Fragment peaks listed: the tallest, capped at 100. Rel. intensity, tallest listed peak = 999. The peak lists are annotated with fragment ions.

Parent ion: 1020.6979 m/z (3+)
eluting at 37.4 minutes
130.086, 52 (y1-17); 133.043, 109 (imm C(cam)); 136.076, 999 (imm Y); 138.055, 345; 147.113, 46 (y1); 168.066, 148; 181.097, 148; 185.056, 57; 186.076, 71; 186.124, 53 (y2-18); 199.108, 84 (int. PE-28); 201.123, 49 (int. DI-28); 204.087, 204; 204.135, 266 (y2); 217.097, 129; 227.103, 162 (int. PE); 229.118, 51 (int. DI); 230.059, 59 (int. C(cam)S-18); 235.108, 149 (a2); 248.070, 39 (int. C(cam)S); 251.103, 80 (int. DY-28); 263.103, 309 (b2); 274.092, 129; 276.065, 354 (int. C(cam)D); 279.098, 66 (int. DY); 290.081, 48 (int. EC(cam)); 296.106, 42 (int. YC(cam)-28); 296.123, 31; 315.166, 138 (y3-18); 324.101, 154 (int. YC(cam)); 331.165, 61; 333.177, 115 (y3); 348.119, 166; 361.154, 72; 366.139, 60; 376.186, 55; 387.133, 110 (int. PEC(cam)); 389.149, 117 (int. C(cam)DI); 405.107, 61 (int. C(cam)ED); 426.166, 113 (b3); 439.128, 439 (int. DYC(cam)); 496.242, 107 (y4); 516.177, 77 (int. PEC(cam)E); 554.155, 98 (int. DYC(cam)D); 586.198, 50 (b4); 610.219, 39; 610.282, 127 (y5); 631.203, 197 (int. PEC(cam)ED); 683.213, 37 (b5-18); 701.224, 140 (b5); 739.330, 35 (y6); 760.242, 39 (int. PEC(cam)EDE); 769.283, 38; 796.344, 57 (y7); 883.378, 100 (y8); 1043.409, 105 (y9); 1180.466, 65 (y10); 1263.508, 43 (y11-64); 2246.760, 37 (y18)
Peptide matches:
1. FDYC(cam)DIPEC(cam)EDEC(cam)M(ox)HC(cam)SGENYEGK, very high
Elemental formula: C123H174N32O50S5; Monoisotopic mass: 3059.0660 Da; Precursor error: +1.9 ppm; Share of listed intensity explained: 76%; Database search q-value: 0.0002; Observed mass: 3059.072 Da

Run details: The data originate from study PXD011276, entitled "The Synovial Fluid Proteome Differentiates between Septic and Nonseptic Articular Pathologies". Material from Equus caballus was analysed. Conditions of this sample: material: synovial fluid; health: healthy; collection: post mortem, abattoir; extract: ProteoMiner low-abundance protein enrichment, on-bead tryptic digest. Proteins were subjected to digestion with trypsin. Data acquired on Q Exactive.